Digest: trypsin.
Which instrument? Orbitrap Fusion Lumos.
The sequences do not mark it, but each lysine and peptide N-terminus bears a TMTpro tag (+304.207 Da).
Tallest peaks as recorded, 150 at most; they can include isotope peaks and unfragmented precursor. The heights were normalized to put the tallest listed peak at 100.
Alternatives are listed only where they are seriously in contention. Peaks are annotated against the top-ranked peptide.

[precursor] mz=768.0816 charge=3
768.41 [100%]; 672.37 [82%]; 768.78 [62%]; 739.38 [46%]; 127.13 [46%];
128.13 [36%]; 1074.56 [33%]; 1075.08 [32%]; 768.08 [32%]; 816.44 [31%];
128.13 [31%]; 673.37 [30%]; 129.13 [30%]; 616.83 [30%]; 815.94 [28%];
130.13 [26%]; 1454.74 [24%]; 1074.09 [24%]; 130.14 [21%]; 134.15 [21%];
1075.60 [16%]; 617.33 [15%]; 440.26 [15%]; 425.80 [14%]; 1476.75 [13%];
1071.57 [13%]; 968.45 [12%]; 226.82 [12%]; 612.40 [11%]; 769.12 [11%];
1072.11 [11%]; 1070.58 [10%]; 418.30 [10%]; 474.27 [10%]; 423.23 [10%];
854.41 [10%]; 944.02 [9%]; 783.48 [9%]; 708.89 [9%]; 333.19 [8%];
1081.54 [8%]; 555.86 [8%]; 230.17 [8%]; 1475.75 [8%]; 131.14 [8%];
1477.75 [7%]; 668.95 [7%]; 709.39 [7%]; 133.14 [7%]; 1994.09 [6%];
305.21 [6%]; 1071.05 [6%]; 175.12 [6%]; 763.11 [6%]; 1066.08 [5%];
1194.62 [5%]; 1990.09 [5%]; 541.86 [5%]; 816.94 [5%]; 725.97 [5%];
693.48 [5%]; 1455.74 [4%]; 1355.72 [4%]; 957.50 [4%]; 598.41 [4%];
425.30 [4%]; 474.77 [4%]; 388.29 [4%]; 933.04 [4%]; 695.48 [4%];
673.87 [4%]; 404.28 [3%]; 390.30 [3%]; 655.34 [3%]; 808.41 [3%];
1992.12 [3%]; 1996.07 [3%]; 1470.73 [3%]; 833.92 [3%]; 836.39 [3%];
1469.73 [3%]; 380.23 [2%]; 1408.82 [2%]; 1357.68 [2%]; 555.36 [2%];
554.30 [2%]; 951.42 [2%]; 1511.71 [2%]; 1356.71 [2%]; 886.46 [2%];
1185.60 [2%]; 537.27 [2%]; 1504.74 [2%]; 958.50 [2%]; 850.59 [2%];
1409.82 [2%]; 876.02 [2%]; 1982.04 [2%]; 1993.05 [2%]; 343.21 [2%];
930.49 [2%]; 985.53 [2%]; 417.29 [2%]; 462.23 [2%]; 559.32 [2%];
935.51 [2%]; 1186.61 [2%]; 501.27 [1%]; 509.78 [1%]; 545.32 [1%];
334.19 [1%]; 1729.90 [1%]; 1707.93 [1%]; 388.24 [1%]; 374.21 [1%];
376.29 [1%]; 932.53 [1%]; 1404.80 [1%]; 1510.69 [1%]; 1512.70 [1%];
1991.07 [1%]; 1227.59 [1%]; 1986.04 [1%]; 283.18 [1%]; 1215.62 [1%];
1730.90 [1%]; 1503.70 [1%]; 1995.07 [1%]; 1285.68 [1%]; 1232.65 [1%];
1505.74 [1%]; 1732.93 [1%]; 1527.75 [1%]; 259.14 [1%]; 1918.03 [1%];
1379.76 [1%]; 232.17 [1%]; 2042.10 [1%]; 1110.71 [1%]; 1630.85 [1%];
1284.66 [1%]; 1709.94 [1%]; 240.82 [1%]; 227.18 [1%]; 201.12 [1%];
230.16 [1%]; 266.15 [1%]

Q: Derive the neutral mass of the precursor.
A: The calculation (m/z − 1.00728) × 3 returns 2301.223 Da.

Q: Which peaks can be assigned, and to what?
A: 175.12 -> y1 +R | 333.19 -> y3 +GT | 462.23 -> y4 +E | 672.37 -> y6 +PI | 886.46 -> y8 +VD | 957.50 -> y9 +A | 1070.58 -> y10 +I | 1185.60 -> y11 +D | 1355.72 -> y13 +AV | 1527.75 -> y15 +GD | 404.28 -> b1 +V | 388.24 -> b5 2+ | 474.27 -> b7 2+ +GD | 509.78 -> b8 2+ +A | 559.32 -> b9 2+ +V | 1232.65 -> b10 +D | 616.83 -> b10 2+ | 708.89 -> b12 2+ +IA | 815.94 -> b14 2+ +VD | 985.53 -> b17 2+ +PIE | 259.14 -> y2-NH3 | 655.34 -> y6-NH3 | 833.92 -> y16-NH3 2+ | 930.49 -> b7-NH3 | 501.27 -> b8-NH3 2+ | 1215.62 -> b10-NH3 | 376.29 -> a1 | 768.08 -> parent 3+ | 305.21 -> intact tag | 127.13 -> reporter | 128.13 -> reporter | 128.13 -> reporter | 129.13 -> reporter | 130.13 -> reporter | 130.14 -> reporter | 131.14 -> reporter | 133.14 -> reporter | 134.15 -> reporter | 334.19 -> y3 M+1 | 474.77 -> b7 2+ M+1 | 617.33 -> b10 2+ M+1 | 673.37 -> y6 M+1 | 709.39 -> b12 2+ M+1 | 816.44 -> b14 2+ M+1 | 816.94 -> b14 2+ M+2 | 958.50 -> y9 M+1 | 1186.61 -> y11 M+1 | 1356.71 -> y13 M+1

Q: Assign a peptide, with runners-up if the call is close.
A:
* VGTGRGDAVDIAVDPIEGTR (near certain, 99%)

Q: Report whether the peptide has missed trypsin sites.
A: The enzyme failed to cut after R5, giving a count of 1.